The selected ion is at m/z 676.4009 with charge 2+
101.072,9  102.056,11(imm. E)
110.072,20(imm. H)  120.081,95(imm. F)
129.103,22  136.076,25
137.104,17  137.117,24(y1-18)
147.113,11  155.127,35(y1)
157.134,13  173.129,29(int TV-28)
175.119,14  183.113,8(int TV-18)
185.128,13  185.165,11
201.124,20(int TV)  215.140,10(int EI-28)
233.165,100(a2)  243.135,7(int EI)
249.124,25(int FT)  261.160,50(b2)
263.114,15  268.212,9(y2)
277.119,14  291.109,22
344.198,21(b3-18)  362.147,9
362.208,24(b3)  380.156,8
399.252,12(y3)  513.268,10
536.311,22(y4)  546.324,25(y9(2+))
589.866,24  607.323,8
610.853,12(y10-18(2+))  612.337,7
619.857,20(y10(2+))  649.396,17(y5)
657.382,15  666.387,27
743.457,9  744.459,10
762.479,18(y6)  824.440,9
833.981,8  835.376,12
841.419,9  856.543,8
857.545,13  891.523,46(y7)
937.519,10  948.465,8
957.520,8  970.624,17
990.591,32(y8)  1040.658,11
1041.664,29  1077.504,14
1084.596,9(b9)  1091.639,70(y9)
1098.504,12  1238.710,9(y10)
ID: IFTVEILHMIK(+8) - 99%
Modified residues: a heavy SILAC label on K11 | Elemental formula: C58[13C]6H106N12[15N]2O15S | Cleavages seen: 10 of 10 | Protein: Signal recognition particle subunit SRP68 (Srp68, Q9VSS2) | Residues: 28-38 | Species: Drosophila melanogaster | Precursor neutral mass: 1350.787 Da | Residues whose order the peaks leave open: none

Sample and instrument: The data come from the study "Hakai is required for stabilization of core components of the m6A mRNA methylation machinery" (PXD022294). The sample was sourced from Drosophila melanogaster. Sample conditions: strain: S2R+; material: cells; silac mix: Hakai knockdown (heavy) vs lacZ control knockdown (light), forward. Digestion of the proteins employed trypsin. Run on Q Exactive Plus, fragmented with HCD.